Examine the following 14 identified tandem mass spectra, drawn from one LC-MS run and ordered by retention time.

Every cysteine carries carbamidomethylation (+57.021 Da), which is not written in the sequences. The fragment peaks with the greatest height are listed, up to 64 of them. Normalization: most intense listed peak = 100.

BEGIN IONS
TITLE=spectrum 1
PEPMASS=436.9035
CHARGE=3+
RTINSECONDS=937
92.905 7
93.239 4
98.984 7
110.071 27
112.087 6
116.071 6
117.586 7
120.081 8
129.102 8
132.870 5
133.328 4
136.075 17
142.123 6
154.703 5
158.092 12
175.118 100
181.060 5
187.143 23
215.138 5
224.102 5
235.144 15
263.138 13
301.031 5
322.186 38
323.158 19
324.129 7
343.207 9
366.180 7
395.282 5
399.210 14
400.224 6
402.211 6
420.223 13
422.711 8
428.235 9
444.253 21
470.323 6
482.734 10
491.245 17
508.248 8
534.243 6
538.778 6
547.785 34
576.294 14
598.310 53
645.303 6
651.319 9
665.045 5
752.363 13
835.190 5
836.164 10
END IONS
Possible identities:
1) ITLHREDTPAR	99%
Backbone bonds with an ion: 7 of 10
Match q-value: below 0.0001
Observed mass: 1307.689 Da
Assigned peaks: 175.118 is y1 | 343.207 is y3 | 444.253 is y4 | 422.711 is y7^2 | 491.245 is y8^2 | 547.785 is y9^2 | 598.310 is y10^2 | 399.210 is y10^3 | 215.138 is b2 | 158.092 is y1-NH3 | 482.734 is y8-NH3^2 | 538.778 is y9-H2O^2 | 187.143 is a2 | 110.071 is imm(H) | 112.087 is imm(R-NH3)

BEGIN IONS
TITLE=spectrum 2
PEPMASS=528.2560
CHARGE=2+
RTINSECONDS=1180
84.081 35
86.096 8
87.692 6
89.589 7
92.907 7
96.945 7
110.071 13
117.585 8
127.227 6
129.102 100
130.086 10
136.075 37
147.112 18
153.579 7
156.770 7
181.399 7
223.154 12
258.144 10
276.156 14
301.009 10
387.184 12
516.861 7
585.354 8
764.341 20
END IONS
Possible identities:
1) YKDLMEEK	90%
Backbone bonds with an ion: 3 of 7
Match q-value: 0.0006
Observed mass: 1054.497 Da
Assigned peaks: 147.112 is y1 | 276.156 is y2 | 764.341 is y6 | 129.102 is y1-H2O | 130.086 is y1-NH3 | 258.144 is y2-H2O | 387.184 is y3-H2O | 84.081 is imm(K-NH3) | 86.096 is imm(L/I) | 136.075 is imm(Y)

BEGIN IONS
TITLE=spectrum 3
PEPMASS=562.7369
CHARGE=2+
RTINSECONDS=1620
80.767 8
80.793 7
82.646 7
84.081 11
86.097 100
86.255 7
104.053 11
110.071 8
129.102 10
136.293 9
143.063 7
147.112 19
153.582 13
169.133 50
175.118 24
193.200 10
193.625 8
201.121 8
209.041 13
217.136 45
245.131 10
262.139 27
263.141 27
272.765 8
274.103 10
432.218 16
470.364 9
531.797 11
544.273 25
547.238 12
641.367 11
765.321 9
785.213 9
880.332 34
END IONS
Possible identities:
1) IMDSMDQER	99%
Backbone bonds with an ion: 5 of 8
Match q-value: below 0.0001
Observed mass: 1123.459 Da
Assigned peaks: 175.118 is y1 | 432.218 is y3 | 547.238 is y4 | 765.321 is y6 | 880.332 is y7 | 245.131 is b2 | 217.136 is a2 | 86.097 is imm(L/I) | 104.053 is imm(M)

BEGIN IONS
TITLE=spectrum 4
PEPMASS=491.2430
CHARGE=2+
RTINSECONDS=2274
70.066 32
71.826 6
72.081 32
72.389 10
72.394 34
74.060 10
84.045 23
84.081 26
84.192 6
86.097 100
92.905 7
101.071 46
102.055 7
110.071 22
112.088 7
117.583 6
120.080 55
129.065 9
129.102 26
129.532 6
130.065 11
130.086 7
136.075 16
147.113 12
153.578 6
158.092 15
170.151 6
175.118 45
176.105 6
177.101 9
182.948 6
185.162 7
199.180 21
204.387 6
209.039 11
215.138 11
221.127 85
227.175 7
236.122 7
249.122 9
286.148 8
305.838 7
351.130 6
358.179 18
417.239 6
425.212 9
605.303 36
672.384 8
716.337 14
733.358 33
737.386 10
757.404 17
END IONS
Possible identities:
1) TFQGMIER	99%
Backbone bonds with an ion: 4 of 7
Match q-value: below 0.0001
Observed mass: 980.471 Da
Assigned peaks: 175.118 is y1 | 417.239 is y3 | 605.303 is y5 | 733.358 is y6 | 249.122 is b2 | 158.092 is y1-NH3 | 286.148 is y2-H2O | 716.337 is y6-NH3 | 358.179 is y6-H2O^2 | 74.060 is a1 | 221.127 is a2 | 84.045 is imm(E-H2O) | 86.097 is imm(L/I) | 101.071 is imm(Q) | 102.055 is imm(E) | 112.088 is imm(R-NH3) | 120.080 is imm(F)

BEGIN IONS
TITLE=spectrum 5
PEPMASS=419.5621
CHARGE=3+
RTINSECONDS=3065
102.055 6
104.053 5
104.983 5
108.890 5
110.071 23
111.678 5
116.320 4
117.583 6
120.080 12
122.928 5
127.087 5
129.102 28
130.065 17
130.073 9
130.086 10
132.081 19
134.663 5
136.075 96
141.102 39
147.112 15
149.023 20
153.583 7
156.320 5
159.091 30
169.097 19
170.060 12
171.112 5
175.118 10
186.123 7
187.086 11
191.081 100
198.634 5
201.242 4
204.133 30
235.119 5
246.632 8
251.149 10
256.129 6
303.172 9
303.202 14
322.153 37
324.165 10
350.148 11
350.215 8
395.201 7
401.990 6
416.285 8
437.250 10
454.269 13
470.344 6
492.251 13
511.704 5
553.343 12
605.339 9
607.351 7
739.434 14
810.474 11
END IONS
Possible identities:
1) YWPASVHLVGK	99%
Backbone bonds with an ion: 7 of 10
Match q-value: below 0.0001
Observed mass: 1255.664 Da
Assigned peaks: 147.112 is y1 | 204.133 is y2 | 303.202 is y3 | 416.285 is y4 | 553.343 is y5 | 810.474 is y8 | 454.269 is y9^2 | 350.148 is b2 | 129.102 is y1-H2O | 130.086 is y1-NH3 | 186.123 is y2-H2O | 322.153 is a2 | 256.129 is int(PAS) | 324.165 is int(SVH) | 350.215 is int(VHL) | 395.201 is int(ASVH) | 437.250 is int(SVHL) | 492.251 is int(PASVH) | 605.339 is int(PASVHL) | 110.071 is imm(H) | 136.075 is imm(Y) | 159.091 is imm(W)

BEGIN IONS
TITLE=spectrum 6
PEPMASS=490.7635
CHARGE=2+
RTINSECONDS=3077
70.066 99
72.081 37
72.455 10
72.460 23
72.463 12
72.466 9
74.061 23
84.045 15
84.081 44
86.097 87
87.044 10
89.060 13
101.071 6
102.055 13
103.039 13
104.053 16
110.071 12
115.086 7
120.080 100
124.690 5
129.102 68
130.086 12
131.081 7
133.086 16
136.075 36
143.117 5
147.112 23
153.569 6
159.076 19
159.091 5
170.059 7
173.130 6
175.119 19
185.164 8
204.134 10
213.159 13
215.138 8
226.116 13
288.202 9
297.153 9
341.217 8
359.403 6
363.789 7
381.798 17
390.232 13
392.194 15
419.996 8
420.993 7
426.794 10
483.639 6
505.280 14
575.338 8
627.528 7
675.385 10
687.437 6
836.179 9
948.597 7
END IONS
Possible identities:
1) TGFAVIGMGK	99%
Backbone bonds with an ion: 6 of 9
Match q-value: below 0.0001
Observed mass: 979.512 Da
Assigned peaks: 147.112 is y1 | 204.134 is y2 | 392.194 is y4 | 505.280 is y5 | 675.385 is y7 | 159.076 is b2 | 129.102 is y1-H2O | 130.086 is y1-NH3 | 74.061 is a1 | 131.081 is a2 | 341.217 is int(AVIG) | 72.081 is imm(V) | 84.081 is imm(K-NH3) | 86.097 is imm(L/I) | 104.053 is imm(M) | 120.080 is imm(F)

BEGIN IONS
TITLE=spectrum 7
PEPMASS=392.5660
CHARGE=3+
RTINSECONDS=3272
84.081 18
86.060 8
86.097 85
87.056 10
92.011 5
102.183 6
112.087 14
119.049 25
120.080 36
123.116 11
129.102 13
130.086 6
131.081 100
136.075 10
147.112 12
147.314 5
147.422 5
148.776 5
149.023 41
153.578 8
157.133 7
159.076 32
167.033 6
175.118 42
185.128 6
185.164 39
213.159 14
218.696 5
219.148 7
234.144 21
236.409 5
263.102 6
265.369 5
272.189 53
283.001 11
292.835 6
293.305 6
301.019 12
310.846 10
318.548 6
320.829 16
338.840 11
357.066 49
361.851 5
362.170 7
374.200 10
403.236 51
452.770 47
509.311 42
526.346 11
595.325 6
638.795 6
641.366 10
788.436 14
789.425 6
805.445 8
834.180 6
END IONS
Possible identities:
1) SALVFDVIRR	99%
Backbone bonds with an ion: 5 of 9
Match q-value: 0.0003
Observed mass: 1174.676 Da
Assigned peaks: 175.118 is y1 | 272.189 is y4^2 | 403.236 is y6^2 | 452.770 is y7^2 | 509.311 is y8^2 | 159.076 is b2 | 526.346 is y4-NH3 | 641.366 is y5-NH3 | 788.436 is y6-NH3 | 131.081 is a2 | 157.133 is int(AL-CO) | 185.128 is int(AL) | 185.164 is int(LV-CO) | 213.159 is int(LV) | 263.102 is int(FD) | 362.170 is int(VFD) | 86.097 is imm(L/I) | 112.087 is imm(R-NH3) | 120.080 is imm(F)

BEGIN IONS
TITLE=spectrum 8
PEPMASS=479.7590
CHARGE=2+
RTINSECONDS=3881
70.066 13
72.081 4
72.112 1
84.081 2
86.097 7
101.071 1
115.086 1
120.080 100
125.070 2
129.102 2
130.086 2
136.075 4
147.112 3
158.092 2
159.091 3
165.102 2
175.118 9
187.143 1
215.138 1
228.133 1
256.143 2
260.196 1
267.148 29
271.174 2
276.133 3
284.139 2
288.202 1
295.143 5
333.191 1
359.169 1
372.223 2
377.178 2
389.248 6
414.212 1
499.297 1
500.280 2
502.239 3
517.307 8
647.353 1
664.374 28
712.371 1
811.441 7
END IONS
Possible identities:
1) FFFQTLR	99%
Backbone bonds with an ion: 6 of 6
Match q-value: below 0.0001
Observed mass: 957.503 Da
Assigned peaks: 175.118 is y1 | 288.202 is y2 | 389.248 is y3 | 517.307 is y4 | 664.374 is y5 | 811.441 is y6 | 295.143 is b2 | 158.092 is y1-NH3 | 271.174 is y2-NH3 | 372.223 is y3-NH3 | 499.297 is y4-H2O | 500.280 is y4-NH3 | 647.353 is y5-NH3 | 267.148 is a2 | 414.212 is a3 | 187.143 is int(TL-CO) | 215.138 is int(TL) | 276.133 is int(FQ) | 359.169 is int(FQT-H2O) | 377.178 is int(FQT) | 86.097 is imm(L/I) | 101.071 is imm(Q) | 120.080 is imm(F)

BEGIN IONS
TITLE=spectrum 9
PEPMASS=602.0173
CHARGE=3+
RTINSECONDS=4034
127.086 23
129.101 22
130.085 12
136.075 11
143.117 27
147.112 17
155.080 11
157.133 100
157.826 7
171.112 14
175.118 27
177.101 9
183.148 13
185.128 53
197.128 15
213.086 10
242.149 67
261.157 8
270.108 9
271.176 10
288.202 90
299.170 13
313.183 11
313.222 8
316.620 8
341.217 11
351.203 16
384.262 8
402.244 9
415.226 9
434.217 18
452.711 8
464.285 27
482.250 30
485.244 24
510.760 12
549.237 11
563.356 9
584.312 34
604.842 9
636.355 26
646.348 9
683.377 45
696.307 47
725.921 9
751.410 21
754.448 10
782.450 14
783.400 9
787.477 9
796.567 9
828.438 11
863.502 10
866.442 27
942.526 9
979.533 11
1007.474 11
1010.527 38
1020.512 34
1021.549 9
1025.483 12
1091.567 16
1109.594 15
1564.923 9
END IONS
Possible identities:
1) ALGIAGLVVGGIHDKDLR	99%
Backbone bonds with an ion: 9 of 17
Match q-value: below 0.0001
Observed mass: 1803.030 Da
Assigned peaks: 175.118 is y1 | 288.202 is y2 | 646.348 is y5 | 783.400 is y6 | 1010.527 is y9 | 1109.594 is y10 | 604.842 is y11^2 | 185.128 is b2 | 242.149 is b3 | 271.176 is y2-NH3 | 1091.567 is y10-H2O | 157.133 is a2 | 299.170 is int(GIAG) | 313.183 is int(VVGG) | 341.217 is int(AGLV)

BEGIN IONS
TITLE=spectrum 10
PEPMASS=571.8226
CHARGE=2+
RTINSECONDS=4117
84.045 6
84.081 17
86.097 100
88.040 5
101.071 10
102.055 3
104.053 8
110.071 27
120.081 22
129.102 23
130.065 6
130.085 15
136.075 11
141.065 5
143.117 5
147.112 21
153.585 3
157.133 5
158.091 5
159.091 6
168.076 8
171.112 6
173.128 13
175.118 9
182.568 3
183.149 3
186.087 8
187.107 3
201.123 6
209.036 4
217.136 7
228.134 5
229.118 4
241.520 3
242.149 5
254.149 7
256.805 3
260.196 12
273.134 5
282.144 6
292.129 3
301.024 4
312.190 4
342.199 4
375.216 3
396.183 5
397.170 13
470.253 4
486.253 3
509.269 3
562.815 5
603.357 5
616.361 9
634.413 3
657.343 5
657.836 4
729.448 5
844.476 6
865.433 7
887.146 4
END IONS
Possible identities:
1) QGIDLLQDIK	99%
Backbone bonds with an ion: 6 of 9
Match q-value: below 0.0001
Observed mass: 1141.631 Da
Assigned peaks: 147.112 is y1 | 260.196 is y2 | 616.361 is y5 | 729.448 is y6 | 844.476 is y7 | 186.087 is b2 | 129.102 is y1-H2O | 130.085 is y1-NH3 | 486.253 is y4-NH3 | 168.076 is b2-H2O | 282.144 is b3-NH3 | 396.183 is b4-H2O | 397.170 is b4-NH3 | 509.269 is b5-H2O | 865.433 is b8-H2O | 101.071 is a1 | 158.091 is a2 | 562.815 is prec-H2O^2 | 143.117 is int(GI-CO) | 171.112 is int(GI) | 201.123 is int(ID-CO) | 229.118 is int(ID) | 242.149 is int(LQ) | 342.199 is int(IDL) | 84.045 is imm(Q-NH3) | 84.081 is imm(K-NH3) | 86.097 is imm(L/I) | 88.040 is imm(D)

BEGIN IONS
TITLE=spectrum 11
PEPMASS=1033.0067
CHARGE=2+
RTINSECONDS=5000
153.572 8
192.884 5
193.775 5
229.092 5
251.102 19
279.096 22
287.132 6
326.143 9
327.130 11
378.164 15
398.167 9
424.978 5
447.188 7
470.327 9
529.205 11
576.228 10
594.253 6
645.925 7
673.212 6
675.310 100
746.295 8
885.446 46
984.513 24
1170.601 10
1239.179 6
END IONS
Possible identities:
1) DYVSESTISVVPIPNDAMK	90%
Backbone bonds with an ion: 5 of 18
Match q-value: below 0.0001
Observed mass: 2063.999 Da
Assigned peaks: 675.310 is y6 | 885.446 is y8 | 984.513 is y9 | 279.096 is b2 | 378.164 is b3 | 447.188 is b4-H2O | 576.228 is b5-H2O | 251.102 is a2 | 327.130 is int(PND) | 398.167 is int(PNDA) | 529.205 is int(PNDAM)

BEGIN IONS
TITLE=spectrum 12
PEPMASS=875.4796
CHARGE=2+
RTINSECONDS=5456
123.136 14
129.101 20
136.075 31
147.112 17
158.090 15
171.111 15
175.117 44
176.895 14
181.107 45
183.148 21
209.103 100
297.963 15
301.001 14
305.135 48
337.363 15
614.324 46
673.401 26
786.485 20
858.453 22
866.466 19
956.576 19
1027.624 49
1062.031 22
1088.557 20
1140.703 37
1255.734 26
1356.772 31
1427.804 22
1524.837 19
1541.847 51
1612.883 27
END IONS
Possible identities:
1) HANATDLAAVLTNLVAR	99%
Backbone bonds with an ion: 11 of 16
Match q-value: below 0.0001
Observed mass: 1748.945 Da
Assigned peaks: 175.117 is y1 | 673.401 is y6 | 786.485 is y7 | 956.576 is y9 | 1027.624 is y10 | 1140.703 is y11 | 1255.734 is y12 | 1356.772 is y13 | 1427.804 is y14 | 1541.847 is y15 | 1612.883 is y16 | 209.103 is b2 | 158.090 is y1-NH3 | 1524.837 is y15-NH3 | 305.135 is b3-H2O | 181.107 is a2 | 866.466 is prec-H2O^2 | 171.111 is int(AV)

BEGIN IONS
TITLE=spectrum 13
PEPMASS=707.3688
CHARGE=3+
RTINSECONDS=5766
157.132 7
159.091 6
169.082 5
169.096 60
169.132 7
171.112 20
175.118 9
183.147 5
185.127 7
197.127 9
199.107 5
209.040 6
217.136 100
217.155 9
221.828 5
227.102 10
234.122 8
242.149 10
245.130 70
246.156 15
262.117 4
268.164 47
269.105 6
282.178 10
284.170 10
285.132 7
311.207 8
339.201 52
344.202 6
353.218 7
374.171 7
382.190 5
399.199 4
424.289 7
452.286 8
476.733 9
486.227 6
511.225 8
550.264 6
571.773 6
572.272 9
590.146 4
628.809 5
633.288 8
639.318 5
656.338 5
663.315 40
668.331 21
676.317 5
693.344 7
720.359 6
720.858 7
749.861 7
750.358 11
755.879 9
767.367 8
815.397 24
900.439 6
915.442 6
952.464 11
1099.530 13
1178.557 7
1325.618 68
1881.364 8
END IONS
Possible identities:
1) MLVPAVALPEFHFSSATRF	90%
Backbone bonds with an ion: 7 of 18
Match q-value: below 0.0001
Observed mass: 2119.085 Da
Assigned peaks: 668.331 is y6 | 815.397 is y7 | 952.464 is y8 | 476.733 is y8^2 | 1099.530 is y9 | 550.264 is y9^2 | 1325.618 is y11 | 663.315 is y11^2 | 245.130 is b2 | 344.202 is b3 | 399.199 is y7-H2O^2 | 217.136 is a2 | 157.132 is int(AL-CO) | 169.096 is int(PA) | 169.132 is int(VP-CO) | 171.112 is int(AV) | 185.127 is int(AL) | 197.127 is int(VP) | 199.107 is int(PE-CO) | 227.102 is int(PE) | 242.149 is int(AVA) | 268.164 is int(VPA) | 282.178 is int(ALP) | 285.132 is int(FH) | 339.201 is int(PAVA) | 374.171 is int(PEF) | 452.286 is int(PAVAL) | 511.225 is int(PEFH)

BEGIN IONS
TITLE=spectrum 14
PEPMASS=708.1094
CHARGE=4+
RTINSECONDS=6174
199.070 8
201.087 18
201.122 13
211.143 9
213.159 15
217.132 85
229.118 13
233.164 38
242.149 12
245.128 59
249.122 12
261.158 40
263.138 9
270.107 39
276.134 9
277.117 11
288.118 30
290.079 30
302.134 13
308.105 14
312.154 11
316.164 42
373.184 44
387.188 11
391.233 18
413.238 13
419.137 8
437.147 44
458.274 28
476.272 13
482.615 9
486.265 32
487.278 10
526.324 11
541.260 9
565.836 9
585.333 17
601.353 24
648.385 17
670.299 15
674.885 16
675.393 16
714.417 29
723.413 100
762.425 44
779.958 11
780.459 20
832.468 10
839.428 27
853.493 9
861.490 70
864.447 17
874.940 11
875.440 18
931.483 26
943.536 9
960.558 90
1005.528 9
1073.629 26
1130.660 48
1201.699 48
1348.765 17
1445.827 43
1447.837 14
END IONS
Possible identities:
1) GTEVTAEFCEFLPFAGIVVNTRPFK	99%
Backbone bonds with an ion: 14 of 24
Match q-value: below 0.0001
Observed mass: 2828.408 Da
Assigned peaks: 391.233 is y3 | 648.385 is y5 | 762.425 is y6 | 861.490 is y7 | 960.558 is y8 | 1073.629 is y9 | 1130.660 is y10 | 565.836 is y10^2 | 1201.699 is y11 | 601.353 is y11^2 | 1348.765 is y12 | 674.885 is y12^2 | 1445.827 is y13 | 723.413 is y13^2 | 482.615 is y13^3 | 779.958 is y14^2 | 853.493 is y15^2 | 288.118 is b3 | 387.188 is b4 | 943.536 is y8-NH3 | 714.417 is y13-H2O^2 | 270.107 is b3-H2O | 541.260 is b6-H2O | 670.299 is b7-H2O | 201.087 is int(AE) | 201.122 is int(VT) | 211.143 is int(LP) | 217.132 is int(PF-CO) | 229.118 is int(EV) | 233.164 is int(FL-CO) | 242.149 is int(AGI) | 245.128 is int(PF) | 249.122 is int(EF-CO) | 261.158 is int(FL) | 276.134 is int(FAG) | 277.117 is int(EF) | 290.079 is int(CE) | 302.134 is int(TAE) | 308.105 is int(FC) | 316.164 is int(PFA) | 373.184 is int(PFAG) | 419.137 is int(EFC-H2O) | 437.147 is int(EFC) | 486.265 is int(PFAGI) | 585.333 is int(PFAGIV) | 780.459 is y14^2+i
Likely interfering peptide: LVEAIIKPFKLDEVKDALLEIGIQGMTVTEVK (5+, m/z 708.80): 213.159 is b2 | 413.238 is b4 | 476.272 is y4 | 526.324 is b5 | 864.447 is y8

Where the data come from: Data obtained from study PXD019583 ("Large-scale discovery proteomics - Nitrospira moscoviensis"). The biological material was derived from Nitrospira moscoviensis. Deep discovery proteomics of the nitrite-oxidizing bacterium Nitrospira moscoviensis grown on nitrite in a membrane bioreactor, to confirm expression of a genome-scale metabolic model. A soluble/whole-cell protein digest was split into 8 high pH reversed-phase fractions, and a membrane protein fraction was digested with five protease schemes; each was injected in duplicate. Sample conditions: run type: fraction series; strain: M-1; genome: NZ_CP011801.1; material: cells; medium: NOB mineral salts medium with nitrite; setting: membrane bioreactor, steady state; extract: soluble protein fraction, high pH reversed-phase fractionated; fraction: high pH fraction 8. The sample was digested using trypsin. Spectra were acquired on Q Exactive.